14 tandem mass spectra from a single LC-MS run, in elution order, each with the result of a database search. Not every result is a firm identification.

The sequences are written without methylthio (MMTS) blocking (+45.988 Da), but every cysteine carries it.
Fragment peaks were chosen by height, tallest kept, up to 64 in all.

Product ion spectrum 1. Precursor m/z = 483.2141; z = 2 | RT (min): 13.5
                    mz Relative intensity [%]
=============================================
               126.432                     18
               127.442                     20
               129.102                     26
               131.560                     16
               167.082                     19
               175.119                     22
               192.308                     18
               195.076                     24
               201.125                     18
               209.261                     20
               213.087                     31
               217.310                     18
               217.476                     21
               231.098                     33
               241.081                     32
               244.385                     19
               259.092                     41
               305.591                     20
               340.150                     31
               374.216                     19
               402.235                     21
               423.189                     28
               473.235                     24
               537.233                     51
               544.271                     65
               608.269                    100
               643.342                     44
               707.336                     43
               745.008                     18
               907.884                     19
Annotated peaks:
y3	423.189
y4	537.233
y5	608.269
y6	707.336
b2	259.092
y1-H2O	129.102
y4-CH4SO	473.235
y5-CH4SO	544.271
y6-CH4SO	643.342
b2-H2O	241.081
b3-H2O	340.150
a2	231.098
Assignment: EEVANM[Oxidation]EK - 90%
Order not fixed by the main ion series: M6-K8

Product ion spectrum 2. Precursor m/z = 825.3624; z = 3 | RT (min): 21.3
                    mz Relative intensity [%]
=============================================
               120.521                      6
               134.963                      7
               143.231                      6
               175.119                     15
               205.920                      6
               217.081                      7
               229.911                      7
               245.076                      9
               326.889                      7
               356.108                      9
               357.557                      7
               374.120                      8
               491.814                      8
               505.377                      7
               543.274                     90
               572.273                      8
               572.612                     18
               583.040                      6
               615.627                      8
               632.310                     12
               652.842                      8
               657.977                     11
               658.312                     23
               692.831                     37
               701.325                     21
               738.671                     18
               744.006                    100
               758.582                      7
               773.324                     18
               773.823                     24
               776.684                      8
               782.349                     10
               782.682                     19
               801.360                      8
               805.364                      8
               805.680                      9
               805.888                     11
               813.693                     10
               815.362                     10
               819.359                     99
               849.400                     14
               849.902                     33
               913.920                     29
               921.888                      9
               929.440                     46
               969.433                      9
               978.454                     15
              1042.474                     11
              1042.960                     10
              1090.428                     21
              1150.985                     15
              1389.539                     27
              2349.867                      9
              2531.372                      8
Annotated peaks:
y1	175.119
y5	632.310
y8	929.440
y9++	543.274
y12++	692.831
y19+++	744.006
y20+++	782.349
b2	245.076
b3	374.120
b9	1090.428
b12	1389.539
b13++	773.324
b16++	921.888
y7-NH3	815.362
y14-NH3++	805.888
y15-NH3++	849.400
y16-NH3++	913.920
y18-NH3++	1042.474
b3-H2O	356.108
a2	217.081
precursor-H2O+++	819.359
b13++ M+1	773.823
y20+++ M+1	782.682
Assignment: EDEEQESSRPSDRPAESQQNR - 90%
Order not fixed by the main ion series: E4-R9, P10-D12, P14-E16, S17-N20

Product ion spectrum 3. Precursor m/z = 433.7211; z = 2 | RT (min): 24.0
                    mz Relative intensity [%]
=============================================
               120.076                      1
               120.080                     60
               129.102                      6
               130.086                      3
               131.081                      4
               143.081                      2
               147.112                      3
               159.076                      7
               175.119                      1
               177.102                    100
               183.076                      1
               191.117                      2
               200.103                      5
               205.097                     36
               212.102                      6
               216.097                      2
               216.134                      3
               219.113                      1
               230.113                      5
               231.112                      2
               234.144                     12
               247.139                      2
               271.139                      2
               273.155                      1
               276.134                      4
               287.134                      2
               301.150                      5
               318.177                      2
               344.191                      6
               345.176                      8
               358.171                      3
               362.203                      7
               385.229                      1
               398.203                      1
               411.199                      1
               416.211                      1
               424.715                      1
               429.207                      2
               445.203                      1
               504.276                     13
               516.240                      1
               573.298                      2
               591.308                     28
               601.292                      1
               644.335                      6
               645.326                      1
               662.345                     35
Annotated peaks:
y1	147.112
y2	234.144
y3	362.203
y5	504.276
y6	591.308
y7	662.345
b2	205.097
b3	276.134
y1-H2O	129.102
y1-NH3	130.086
y2-H2O	216.134
y3-H2O	344.191
y3-NH3	345.176
y4-NH3	416.211
y6-H2O	573.298
y7-H2O	644.335
a2	177.102
precursor-H2O++	424.715
internal AS-CO	131.081
internal AA	143.081
internal AS	159.076
internal FA-CO	191.117
internal AQ	200.103
internal ASA-H2O	212.102
internal QS	216.097
internal FA	219.113
internal ASA	230.113
internal AAQ	271.139
internal AQS	287.134
internal ASAA	301.150
internal SAAQ	358.171
Imm-F	120.080
Assignment: GFASAAQSK - 90%
Order not fixed by the main ion series: G1-F2

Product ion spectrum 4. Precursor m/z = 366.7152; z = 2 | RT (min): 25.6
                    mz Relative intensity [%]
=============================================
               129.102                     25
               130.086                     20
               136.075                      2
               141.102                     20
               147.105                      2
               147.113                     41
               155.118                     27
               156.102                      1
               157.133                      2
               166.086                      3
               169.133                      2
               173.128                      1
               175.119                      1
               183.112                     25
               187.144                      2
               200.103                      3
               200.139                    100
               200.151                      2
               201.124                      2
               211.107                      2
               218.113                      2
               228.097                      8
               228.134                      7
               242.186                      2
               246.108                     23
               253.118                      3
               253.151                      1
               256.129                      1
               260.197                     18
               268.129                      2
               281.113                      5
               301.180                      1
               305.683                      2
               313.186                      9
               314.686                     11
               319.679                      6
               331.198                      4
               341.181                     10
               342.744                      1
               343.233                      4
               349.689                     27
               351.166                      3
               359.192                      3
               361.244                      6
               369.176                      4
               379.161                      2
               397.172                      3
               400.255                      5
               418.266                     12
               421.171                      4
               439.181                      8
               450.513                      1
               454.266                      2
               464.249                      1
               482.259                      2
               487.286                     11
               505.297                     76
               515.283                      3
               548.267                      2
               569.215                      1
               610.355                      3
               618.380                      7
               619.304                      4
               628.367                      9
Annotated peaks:
y1	147.113
y2	260.197
y3	361.244
y4	418.266
y5	505.297
y5++	253.151
y6	618.380
b2	228.134
y1-H2O	129.102
y1-NH3	130.086
y2-H2O	242.186
y3-H2O	343.233
y4-H2O	400.255
y4-NH3++	201.124
y5-H2O	487.286
y6-NH3++	301.180
b2-NH3	211.107
a2	200.139
internal SGT-H2O	228.097
internal SGT	246.108
internal ISGT	359.192
Assignment: NISGTIK - 95%
Order not fixed by the main ion series: none

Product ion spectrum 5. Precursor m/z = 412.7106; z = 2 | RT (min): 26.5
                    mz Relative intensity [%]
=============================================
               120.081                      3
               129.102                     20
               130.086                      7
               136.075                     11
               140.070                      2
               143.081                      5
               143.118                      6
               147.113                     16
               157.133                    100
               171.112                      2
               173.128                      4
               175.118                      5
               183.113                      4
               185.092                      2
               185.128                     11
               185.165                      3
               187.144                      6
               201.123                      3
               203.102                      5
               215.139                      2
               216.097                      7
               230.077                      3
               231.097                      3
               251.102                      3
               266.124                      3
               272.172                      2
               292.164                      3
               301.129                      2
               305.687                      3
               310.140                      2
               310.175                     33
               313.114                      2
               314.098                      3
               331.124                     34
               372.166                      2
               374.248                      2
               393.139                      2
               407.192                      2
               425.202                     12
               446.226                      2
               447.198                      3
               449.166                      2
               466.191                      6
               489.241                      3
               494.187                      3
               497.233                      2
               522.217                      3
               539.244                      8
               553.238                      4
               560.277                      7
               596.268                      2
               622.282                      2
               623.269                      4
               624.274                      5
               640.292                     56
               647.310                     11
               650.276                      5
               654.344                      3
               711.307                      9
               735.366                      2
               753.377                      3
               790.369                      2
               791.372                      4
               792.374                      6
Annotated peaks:
y1	147.113
y2	310.175
y3	425.202
y4	539.244
y5	640.292
y6	753.377
b2	185.128
y1-H2O	129.102
y1-NH3	130.086
y2-H2O	292.164
y3-H2O	407.192
y4-NH3	522.217
y5-H2O	622.282
y5-NH3	623.269
y6-H2O	735.366
b5-H2O	497.233
a2	157.133
internal IT-CO	187.144
internal IT	215.139
internal TN	216.097
internal ND	230.077
internal TND-H2O	313.114
internal TND	331.124
internal NDY	393.139
internal TNDY	494.187
Imm-Y	136.075
Assignment: AITNDYK - 99%
Order not fixed by the main ion series: none

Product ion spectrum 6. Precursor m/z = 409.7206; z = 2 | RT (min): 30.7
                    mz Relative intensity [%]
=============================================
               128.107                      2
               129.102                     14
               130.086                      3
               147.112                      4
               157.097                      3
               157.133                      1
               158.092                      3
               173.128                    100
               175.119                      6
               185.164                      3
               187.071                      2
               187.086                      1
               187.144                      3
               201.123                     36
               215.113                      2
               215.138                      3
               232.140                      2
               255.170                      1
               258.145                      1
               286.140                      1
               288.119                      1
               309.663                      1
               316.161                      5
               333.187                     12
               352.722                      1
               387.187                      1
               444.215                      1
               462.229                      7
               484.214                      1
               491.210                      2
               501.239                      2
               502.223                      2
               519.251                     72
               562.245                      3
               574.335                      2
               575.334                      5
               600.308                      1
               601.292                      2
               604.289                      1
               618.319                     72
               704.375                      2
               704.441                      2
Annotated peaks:
y1	175.119
y2	232.140
y3	333.187
y4	462.229
y5	519.251
y6	618.319
y6++	309.663
b2	201.123
y1-NH3	158.092
y2-NH3	215.113
y3-NH3	316.161
y4-H2O	444.215
y5-H2O	501.239
y5-NH3	502.223
y6-H2O	600.308
y6-NH3	601.292
a2	173.128
internal VG-CO	129.102
internal VG	157.097
internal GE	187.071
internal VGE	286.140
internal GET	288.119
internal VGET	387.187
Assignment: SLVGETGR - 98%
Order not fixed by the main ion series: S1-L2

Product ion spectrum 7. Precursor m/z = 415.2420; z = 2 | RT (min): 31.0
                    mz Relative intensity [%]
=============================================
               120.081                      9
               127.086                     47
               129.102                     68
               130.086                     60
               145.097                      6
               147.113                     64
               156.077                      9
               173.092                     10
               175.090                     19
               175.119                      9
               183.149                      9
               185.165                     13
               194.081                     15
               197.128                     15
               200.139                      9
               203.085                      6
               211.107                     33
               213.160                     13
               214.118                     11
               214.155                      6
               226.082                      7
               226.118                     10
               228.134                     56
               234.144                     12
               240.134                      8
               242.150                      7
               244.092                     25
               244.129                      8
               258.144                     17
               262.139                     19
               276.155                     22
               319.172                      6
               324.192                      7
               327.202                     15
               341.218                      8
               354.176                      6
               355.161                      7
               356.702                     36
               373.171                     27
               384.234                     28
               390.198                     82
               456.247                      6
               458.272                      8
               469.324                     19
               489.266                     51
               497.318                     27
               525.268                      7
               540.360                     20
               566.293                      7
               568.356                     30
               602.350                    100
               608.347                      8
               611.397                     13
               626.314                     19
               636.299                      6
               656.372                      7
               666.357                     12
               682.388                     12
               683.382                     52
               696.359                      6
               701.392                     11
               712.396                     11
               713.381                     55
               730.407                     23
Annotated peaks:
y1	147.113
y2	276.155
y3	390.198
y4	489.266
y5	602.350
y6	730.407
b2	228.134
b3	341.218
y1-H2O	129.102
y1-NH3	130.086
y2-H2O	258.144
y3-NH3	373.171
y6-H2O	712.396
y6-NH3	713.381
y6-H2O++	356.702
b2-NH3	211.107
b3-NH3	324.192
a2	200.139
internal LV-CO	185.165
internal LV	213.160
internal VN	214.118
internal QL-CO	214.155
internal NE-H2O	226.082
internal QL	242.150
internal NE	244.092
internal LVN	327.202
internal LVNE	456.247
Assignment: VQLVNEK - 98%
Order not fixed by the main ion series: none

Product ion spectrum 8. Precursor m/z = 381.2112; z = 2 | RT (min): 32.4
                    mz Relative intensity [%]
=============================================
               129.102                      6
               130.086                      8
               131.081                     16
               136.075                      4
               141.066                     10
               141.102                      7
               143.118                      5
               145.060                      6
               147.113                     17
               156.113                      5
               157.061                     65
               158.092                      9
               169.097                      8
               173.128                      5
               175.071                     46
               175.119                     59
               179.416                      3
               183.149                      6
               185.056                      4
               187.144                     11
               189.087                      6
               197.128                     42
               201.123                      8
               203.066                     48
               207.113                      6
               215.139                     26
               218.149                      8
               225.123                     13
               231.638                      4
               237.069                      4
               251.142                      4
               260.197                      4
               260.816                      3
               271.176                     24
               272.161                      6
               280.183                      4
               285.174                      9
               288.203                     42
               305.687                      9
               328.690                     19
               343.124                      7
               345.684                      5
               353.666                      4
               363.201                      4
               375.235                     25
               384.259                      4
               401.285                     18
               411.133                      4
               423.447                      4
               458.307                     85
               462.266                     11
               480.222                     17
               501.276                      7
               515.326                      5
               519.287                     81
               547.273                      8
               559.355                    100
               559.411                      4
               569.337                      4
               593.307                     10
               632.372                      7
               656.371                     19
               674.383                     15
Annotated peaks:
y1	175.119
y2	288.203
y3	401.285
y4	458.307
y5	559.355
y5++	280.183
y6	674.383
b2	203.066
y1-NH3	158.092
y2-NH3	271.176
y3-NH3	384.259
y6-H2O	656.371
y6-H2O++	328.690
b2-H2O	185.056
b4-H2O	343.124
a2	175.071
internal TGI	272.161
Assignment: SDTGIIR - 98%
Order not fixed by the main ion series: none

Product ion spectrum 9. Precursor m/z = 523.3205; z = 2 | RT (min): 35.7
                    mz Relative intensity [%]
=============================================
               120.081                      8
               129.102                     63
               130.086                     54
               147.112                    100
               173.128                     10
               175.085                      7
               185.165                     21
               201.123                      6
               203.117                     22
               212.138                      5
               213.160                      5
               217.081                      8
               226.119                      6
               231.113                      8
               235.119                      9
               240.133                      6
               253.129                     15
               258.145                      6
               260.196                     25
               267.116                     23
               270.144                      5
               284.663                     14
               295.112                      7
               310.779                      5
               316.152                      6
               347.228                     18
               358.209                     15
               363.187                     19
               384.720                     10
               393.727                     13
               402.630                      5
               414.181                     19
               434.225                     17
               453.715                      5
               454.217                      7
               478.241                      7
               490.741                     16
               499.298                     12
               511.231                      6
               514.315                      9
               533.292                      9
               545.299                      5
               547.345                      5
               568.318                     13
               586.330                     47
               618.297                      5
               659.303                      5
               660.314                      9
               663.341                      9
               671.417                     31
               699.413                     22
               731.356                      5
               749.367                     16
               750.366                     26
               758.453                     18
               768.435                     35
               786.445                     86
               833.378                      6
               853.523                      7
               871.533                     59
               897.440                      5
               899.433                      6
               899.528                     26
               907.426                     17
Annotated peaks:
y1	147.112
y2	260.196
y3	347.228
y5	547.345
b4	499.298
b5	586.330
b6	699.413
b7	786.445
b7++	393.727
b8	899.528
y1-H2O	129.102
y1-NH3	130.086
b5-H2O	568.318
b5-H2O++	284.663
b7-H2O	768.435
b7-H2O++	384.720
a6	671.417
a7	758.453
a8	871.533
precursor-H2O++	514.315
internal SI-CO	173.128
internal SI	201.123
Assignment: RITQSISIK - 80% or other - 20%
Probable co-eluting peptide: M[Oxidation]FSEVASEK, charge 2, m/z 522.24; its peaks: b2 295.112, y3 363.187, y4 434.225, y5 533.292, y7 749.367

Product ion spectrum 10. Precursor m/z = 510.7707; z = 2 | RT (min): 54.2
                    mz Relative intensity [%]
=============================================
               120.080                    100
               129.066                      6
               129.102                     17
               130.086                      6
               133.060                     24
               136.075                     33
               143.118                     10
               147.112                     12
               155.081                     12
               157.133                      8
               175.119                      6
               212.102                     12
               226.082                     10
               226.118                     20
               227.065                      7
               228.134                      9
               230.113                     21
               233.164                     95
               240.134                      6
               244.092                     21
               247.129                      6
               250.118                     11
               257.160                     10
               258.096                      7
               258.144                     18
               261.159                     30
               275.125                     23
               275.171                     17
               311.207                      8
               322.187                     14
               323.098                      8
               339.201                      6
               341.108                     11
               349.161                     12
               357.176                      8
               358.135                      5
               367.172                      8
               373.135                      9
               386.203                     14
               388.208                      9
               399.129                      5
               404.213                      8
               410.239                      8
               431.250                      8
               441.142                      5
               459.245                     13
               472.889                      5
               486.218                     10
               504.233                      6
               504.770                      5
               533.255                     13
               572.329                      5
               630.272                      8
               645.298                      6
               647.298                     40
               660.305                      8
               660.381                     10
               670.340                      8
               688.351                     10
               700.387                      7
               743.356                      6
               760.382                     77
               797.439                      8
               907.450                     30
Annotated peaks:
y1	147.112
y2	275.171
y3	404.213
y4	533.255
y5	647.298
y6	760.382
y7	907.450
b2	261.159
y1-H2O	129.102
y1-NH3	130.086
y2-H2O	257.160
y2-NH3	258.144
y3-H2O	386.203
y5-NH3	630.272
y6-NH3	743.356
a2	233.164
internal NE-H2O	226.082
internal LN	228.134
internal NE	244.092
internal LNE	357.176
internal NEE	373.135
internal LNEE	486.218
Imm-F	120.080
Assignment: LFLNEEQK - 99%
Order not fixed by the main ion series: none

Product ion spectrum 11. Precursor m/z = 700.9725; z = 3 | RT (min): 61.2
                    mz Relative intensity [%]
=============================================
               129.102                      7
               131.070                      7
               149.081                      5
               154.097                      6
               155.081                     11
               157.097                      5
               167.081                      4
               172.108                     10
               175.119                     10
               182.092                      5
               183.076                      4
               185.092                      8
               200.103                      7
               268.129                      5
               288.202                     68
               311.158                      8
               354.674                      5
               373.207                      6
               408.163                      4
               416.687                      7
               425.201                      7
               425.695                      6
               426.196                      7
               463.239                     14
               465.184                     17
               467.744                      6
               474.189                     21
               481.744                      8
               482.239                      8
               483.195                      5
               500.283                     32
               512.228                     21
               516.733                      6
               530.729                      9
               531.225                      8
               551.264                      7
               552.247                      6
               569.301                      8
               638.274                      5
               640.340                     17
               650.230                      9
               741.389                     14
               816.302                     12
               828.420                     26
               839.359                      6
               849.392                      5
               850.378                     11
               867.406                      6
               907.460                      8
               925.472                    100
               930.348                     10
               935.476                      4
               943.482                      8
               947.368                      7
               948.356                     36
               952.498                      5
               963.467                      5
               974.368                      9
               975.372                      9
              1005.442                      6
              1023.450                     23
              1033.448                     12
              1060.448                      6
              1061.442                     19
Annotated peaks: none
Assignment: unassigned

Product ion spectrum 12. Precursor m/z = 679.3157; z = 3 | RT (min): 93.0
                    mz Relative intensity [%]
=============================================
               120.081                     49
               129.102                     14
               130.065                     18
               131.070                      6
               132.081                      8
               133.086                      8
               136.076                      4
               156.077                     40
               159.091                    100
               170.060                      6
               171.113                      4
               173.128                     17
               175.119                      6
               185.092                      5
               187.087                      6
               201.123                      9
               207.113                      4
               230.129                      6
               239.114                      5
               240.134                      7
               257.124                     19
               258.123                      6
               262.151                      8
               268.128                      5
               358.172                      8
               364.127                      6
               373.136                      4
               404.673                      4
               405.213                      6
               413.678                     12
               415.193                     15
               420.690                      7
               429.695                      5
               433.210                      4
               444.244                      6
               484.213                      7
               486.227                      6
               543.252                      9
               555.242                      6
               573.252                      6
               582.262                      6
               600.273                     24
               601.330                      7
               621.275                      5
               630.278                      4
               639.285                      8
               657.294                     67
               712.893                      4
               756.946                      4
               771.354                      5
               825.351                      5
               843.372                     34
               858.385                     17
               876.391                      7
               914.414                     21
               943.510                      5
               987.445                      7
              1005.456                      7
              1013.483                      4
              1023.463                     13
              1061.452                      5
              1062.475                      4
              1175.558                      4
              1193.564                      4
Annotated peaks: none
Assignment: unassigned

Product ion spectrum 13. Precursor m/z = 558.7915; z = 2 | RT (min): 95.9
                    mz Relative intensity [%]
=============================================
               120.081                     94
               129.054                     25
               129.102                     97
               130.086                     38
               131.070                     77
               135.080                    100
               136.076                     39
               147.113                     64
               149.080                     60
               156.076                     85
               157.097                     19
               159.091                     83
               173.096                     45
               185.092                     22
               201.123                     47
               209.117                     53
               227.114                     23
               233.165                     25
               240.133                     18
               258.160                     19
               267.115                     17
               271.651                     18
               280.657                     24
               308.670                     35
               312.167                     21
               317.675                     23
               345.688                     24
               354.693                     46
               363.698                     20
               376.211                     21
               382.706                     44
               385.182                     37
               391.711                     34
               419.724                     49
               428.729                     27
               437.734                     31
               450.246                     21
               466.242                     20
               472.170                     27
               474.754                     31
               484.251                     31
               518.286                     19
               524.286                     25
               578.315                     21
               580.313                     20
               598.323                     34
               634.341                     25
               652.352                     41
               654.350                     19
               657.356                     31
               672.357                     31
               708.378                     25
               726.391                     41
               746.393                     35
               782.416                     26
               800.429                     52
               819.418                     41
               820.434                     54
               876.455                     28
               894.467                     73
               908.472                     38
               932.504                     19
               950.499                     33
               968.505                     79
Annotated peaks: none
Assignment: none found

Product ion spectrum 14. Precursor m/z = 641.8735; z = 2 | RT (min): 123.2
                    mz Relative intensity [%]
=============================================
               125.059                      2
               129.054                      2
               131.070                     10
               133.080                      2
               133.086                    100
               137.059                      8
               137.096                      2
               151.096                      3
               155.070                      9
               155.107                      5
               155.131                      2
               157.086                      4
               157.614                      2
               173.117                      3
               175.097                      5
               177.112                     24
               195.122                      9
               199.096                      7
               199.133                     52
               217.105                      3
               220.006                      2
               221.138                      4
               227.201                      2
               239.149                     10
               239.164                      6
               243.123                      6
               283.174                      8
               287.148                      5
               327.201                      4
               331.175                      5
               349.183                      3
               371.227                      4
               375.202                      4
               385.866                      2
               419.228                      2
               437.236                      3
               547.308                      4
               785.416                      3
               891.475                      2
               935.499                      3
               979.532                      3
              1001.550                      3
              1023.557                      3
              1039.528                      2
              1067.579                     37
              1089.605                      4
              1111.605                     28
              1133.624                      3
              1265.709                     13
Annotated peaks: none
Assignment: unassigned

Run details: The biological material was derived from Marchantia polymorpha. Cleaved with trypsin. For these measurements the instrument was Orbitrap Exploris 480 and fragmentation was done by HCD.